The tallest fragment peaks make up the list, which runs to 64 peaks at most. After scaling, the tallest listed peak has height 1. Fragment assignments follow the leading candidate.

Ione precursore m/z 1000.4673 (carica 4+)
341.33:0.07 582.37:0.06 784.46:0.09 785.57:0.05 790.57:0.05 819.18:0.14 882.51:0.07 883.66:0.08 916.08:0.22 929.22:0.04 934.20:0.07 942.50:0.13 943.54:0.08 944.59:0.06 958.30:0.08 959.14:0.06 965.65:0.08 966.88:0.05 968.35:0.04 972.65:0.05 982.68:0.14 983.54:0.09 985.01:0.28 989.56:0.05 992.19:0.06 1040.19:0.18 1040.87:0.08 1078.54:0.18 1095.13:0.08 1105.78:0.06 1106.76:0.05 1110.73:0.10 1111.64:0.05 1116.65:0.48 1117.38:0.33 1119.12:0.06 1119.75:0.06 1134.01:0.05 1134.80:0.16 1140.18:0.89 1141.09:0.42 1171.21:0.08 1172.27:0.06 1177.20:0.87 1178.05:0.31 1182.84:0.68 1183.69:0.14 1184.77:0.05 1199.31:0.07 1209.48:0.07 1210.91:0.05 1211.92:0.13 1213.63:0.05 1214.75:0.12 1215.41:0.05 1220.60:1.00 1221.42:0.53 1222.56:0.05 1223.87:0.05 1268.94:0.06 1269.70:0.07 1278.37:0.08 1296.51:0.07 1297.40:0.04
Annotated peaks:
942.50	y9
1105.78	y10
1220.60	y11
819.18	y15^2
1110.73	y20^2
1040.19	y28^3
1078.54	y29^3
1116.65	y30^3
1140.18	y31^3
1182.84	y32^3
341.33	b4
582.37	b6
882.51	b9
1213.63	b12
943.54	y9+i
1106.76	y10+i
1221.42	y11+i
Best hit: LGGILQANDGNC(cam)HLDSNGM(ox)YTDSSNKDYPSLSQIAVK
Certainty: 99%
Mods: carbamidomethylation on C12 and oxidation on M19; Chemical formula: C167H264N48O62S2; Precursor mass error: -0.5 ppm; Cleavages seen: 12 of 36; Measured neutral mass: 3997.840 Da; Residues the ladder does not order: L1-I4, G10-C12, H13-N17, G18-D22, S23-K26, P29-K37

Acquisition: Species sampled: Magallana gigas. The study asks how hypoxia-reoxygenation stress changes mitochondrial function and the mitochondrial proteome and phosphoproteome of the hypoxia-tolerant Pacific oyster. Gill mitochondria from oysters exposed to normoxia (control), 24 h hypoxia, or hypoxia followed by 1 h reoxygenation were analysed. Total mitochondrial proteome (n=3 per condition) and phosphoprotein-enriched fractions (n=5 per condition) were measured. Sample conditions: material: gill mitochondria; extract: phosphoprotein-enriched mitochondrial proteins. Proteins were proteolysed with trypsin. Fragments were measured at unit resolution, so match them within 0.5 m/z.